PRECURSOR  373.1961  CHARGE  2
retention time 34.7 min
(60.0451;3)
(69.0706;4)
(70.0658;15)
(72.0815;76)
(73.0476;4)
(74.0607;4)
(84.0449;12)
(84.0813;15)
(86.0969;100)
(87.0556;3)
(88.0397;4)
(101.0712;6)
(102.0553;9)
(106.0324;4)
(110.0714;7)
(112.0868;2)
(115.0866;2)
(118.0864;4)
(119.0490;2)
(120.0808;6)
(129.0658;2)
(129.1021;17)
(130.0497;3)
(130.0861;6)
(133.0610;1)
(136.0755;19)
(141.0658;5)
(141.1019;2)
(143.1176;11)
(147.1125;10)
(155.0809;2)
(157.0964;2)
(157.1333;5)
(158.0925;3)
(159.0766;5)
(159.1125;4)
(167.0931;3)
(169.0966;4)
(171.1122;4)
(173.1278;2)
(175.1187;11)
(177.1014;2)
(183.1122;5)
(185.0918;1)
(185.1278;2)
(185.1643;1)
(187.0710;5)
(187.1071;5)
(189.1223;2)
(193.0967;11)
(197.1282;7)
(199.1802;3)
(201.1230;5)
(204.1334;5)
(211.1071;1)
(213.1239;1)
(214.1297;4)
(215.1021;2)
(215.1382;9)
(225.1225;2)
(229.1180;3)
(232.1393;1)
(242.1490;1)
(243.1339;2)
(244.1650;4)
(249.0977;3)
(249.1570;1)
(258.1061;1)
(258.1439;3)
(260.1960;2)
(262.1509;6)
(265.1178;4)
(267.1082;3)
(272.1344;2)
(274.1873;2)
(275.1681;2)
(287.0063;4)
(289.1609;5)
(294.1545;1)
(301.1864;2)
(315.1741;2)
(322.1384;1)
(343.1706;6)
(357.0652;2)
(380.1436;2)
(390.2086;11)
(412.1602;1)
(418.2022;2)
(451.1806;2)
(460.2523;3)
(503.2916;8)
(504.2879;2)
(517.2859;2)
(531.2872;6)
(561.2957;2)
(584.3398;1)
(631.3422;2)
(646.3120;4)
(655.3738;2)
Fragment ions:
m/z 175.1187: y1 +R
m/z 262.1509: y2 +S
m/z 460.2523: y4 +TP
m/z 531.2872: y5 +A
m/z 215.1021: b2 +(ac)-AT
m/z 158.0925: y1-NH3
m/z 187.1071: a2
m/z 258.1439: a3
m/z 60.0451: immonium S
m/z 70.0658: immonium P
m/z 74.0607: immonium T
m/z 112.0868: immonium R-NH3
Candidates, best first: {"(ac)-ATATPSR": "30%"}
Precursor neutral mass: 744.378 Da

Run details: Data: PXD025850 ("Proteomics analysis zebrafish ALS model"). The biological material was derived from Danio rerio. Sample details: material: whole larvae; time: 6 days post fertilization. Proteins were proteolysed with trypsin. Mass spectrometer used: Q Exactive.